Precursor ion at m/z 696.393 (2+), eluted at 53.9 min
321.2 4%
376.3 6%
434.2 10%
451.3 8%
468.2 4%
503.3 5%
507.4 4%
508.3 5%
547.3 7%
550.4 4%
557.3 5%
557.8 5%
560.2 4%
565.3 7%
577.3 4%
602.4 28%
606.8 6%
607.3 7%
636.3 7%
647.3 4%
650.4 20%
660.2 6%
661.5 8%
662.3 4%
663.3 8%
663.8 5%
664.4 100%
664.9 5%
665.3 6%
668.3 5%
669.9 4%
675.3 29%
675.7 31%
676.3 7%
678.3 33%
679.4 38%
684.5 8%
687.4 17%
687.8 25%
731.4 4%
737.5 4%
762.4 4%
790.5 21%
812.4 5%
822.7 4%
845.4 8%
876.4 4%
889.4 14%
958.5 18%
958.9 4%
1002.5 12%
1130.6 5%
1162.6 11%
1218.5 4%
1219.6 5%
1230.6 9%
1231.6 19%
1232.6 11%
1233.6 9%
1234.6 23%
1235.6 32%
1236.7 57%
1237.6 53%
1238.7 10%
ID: [+304.2071]-ELNEVLQSR (99%)
PTMs: a TMTpro tag on the N-terminus | Chemical formula: C53[13C]7H103N15[15N]2O20 | Bond coverage: 7 of 8 | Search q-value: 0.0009 | Organism: Homo sapiens | Order taken from the database: S8-R9
Matched peaks: {"b1": 434.2, "y4": 503.3, "b2": 547.3, "y5": 602.4, "b3": 661.5, "b3 isotope": 662.3, "prec-H2O++": 687.4, "y6": 731.4, "a4": 762.4, "b4": 790.5, "y7": 845.4, "b5": 889.4, "y8": 958.5, "b6": 1002.5, "b7": 1130.6}

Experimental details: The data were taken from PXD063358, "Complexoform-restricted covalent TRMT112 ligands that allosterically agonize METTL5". The sample derives from Homo sapiens. Sample details: strain: Ramos; material: cells; extract: streptavidin enrichment of probe-labelled proteins (protein-directed ABPP); method: TMT multiplex, MS3, Orbitrap; multiplexed conditions: DMSO or competitors FWG-1A, FWG-1B, FWG-2A, FWG-2B (50 µM, 3 h) followed by alkyne probes FWG-3A, FWG-3B, FWG-4A, FWG-4B (10 µM, 1 h); fraction: 05. Enzyme: trypsin. Peptide fragmentation: CID. Fragment m/z values are accurate only to about 0.5.